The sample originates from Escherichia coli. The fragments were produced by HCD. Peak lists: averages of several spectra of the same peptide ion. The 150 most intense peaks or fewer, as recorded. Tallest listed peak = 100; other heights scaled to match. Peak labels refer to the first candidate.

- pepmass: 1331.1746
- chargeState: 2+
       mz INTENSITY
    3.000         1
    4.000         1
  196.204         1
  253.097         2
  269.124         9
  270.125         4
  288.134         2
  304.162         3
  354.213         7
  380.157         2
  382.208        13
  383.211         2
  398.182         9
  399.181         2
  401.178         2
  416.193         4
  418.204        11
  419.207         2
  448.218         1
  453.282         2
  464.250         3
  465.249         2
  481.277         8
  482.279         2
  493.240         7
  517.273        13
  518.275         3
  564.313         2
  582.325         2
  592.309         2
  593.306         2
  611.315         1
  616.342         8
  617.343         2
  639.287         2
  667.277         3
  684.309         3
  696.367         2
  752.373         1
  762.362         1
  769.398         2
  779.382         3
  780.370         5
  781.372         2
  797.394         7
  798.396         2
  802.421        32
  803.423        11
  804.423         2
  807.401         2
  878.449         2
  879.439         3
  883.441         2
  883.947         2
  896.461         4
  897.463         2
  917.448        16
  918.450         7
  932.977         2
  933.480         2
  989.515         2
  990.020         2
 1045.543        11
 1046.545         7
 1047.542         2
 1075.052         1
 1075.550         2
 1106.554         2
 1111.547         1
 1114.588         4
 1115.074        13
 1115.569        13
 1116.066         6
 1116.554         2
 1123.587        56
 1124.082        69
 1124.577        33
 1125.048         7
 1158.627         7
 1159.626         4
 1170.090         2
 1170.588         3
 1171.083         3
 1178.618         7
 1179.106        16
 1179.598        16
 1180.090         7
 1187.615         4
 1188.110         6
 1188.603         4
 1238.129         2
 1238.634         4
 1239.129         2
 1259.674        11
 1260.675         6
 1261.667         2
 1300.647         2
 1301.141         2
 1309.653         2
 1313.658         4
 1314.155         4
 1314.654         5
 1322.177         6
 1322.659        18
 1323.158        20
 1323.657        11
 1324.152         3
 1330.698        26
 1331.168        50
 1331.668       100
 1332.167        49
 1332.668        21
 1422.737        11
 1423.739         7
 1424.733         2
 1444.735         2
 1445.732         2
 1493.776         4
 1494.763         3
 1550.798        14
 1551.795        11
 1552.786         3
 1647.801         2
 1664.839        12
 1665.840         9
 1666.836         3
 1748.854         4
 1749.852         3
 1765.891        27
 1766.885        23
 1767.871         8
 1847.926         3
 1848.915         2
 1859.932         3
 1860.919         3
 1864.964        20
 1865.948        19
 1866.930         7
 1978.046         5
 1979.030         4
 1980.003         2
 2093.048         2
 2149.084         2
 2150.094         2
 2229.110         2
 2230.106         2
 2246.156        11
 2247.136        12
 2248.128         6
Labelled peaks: 269.124 [int(PGN)] | 270.125 [int(PGN) M+1] | 288.134 [b2] | 304.162 [y2] | 382.208 [int(PGNI)] | 383.211 [int(PGNI) M+1] | 398.182 [b3-H2O] | 399.181 [b3-H2O M+1] | 401.178 [y3-NH3] | 416.193 [b3] | 418.204 [y3] | 419.207 [y3 M+1] | 481.277 [int(PGNIV)] | 482.279 [int(PGNIV) M+1] | 517.273 [y4] | 518.275 [y4 M+1] | 582.325 [int(PGNIVT)] | 616.342 [y5] | 617.343 [y5 M+1] | 667.277 [b6-NH3] | 684.309 [b6] | 769.398 [a7] | 779.382 [b7-H2O] | 780.370 [b7-NH3] | 781.372 [b7-NH3 M+1] | 797.394 [b7] | 798.396 [b7 M+1] | 802.421 [y6] | 803.423 [y6 M+1] | 804.423 [y6 M+2] | 878.449 [b8-H2O] | 879.439 [b8-NH3] | 883.441 [y15 2+] | 883.947 [y15 2+ M+1] | 896.461 [b8] | 897.463 [b8 M+1] | 917.448 [y7] | 918.450 [y7 M+1] | 932.977 [y16 2+] | 933.480 [y16 2+ M+1] | 989.515 [y17 2+] | 990.020 [y17 2+ M+1] | 1045.543 [y8] | 1046.545 [y8 M+1] | 1047.542 [y8 M+2] | 1075.052 [y19 2+] | 1075.550 [y19 2+ M+1] | 1111.547 [b10] | 1115.074 [y20-NH3 2+] | 1115.569 [y20-NH3 2+ M+1] | 1116.066 [y20-NH3 2+ M+2] | 1116.554 [y20-NH3 2+ M+3] | 1123.587 [y20 2+] | 1124.082 [y20 2+ M+1] | 1124.577 [y20 2+ M+2] | 1158.627 [y9] | 1159.626 [y9 M+1] | 1179.106 [y21-NH3 2+] | 1179.598 [y21-NH3 2+ M+1] | 1180.090 [y21-NH3 2+ M+2] | 1187.615 [y21 2+] | 1188.110 [y21 2+ M+1] | 1188.603 [y21 2+ M+2] | 1238.129 [y22 2+] | 1238.634 [y22 2+ M+1] | 1239.129 [y22 2+ M+2] | 1259.674 [y10] | 1260.675 [y10 M+1] | 1261.667 [y10 M+2] | 1322.177 [parent-H2O 2+] | 1322.659 [parent-NH3 2+] | 1323.158 [parent-NH3 2+ M+1] | 1323.657 [parent-NH3 2+ M+2] | 1324.152 [parent-NH3 2+ M+3] | 1331.168 [parent 2+] | 1331.668 [parent 2+ M+1] | 1332.167 [parent 2+ M+2] | 1332.668 [parent 2+ M+3] | 1422.737 [y11] | 1423.739 [y11 M+1] | 1424.733 [y11 M+2] | 1493.776 [y12] | 1494.763 [y12 M+1] | 1550.798 [y13] | 1551.795 [y13 M+1] | 1552.786 [y13 M+2] | 1647.801 [y14-NH3] | 1664.839 [y14] | 1665.840 [y14 M+1] | 1666.836 [y14 M+2] | 1748.854 [y15-NH3] | 1749.852 [y15-NH3 M+1] | 1765.891 [y15] | 1766.885 [y15 M+1] | 1767.871 [y15 M+2] | 1847.926 [y16-NH3] | 1848.915 [y16-NH3 M+1] | 1859.932 [b17] | 1860.919 [b17 M+1] | 1864.964 [y16] | 1865.948 [y16 M+1] | 1866.930 [y16 M+2] | 1978.046 [y17] | 1979.030 [y17 M+1] | 1980.003 [y17 M+2] | 2246.156 [y20] | 2247.136 [y20 M+1] | 2248.128 [y20 M+2]
Possible sequences:
1) WTQPGNIVTNGAYTLKDWVVNER | 0.99
PTMs: none
Chemical formula: C120H181N33O36
Share of listed intensity explained: 89%
Protein's organism: Escherichia coli